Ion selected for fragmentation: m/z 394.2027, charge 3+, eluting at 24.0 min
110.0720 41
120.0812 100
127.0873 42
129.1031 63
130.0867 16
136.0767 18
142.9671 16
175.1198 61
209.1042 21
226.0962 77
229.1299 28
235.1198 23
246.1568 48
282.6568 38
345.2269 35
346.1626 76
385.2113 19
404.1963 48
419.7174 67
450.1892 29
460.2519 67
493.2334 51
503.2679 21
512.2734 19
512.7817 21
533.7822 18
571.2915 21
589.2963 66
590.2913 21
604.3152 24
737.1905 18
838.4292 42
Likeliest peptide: AHHFVEDVAR, confident, 99%
Calculated mass: 1179.5785 Da
Error: +6.6 ppm
Cleavages seen: 8 of 9
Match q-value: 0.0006
Neutral mass: 1179.586 Da
Residues the ladder does not order: A1-H2
Assignments:
immonium H 110.0720
immonium F 120.0812
y1 175.1198
b2 209.1042
y2-NH3 229.1299
y2 246.1568
y3 345.2269
b3 346.1626
y4 460.2519
b4 493.2334
y5-H2O 571.2915
y5 589.2963

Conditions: Species in the dataset: Anolis carolinensis and Pogona vitticeps. Experimental condition: material: back skin. Proteins were cut into peptides with trypsin. Fragmentation was carried out by HCD, with Orbitrap Exploris 480 as the instrument.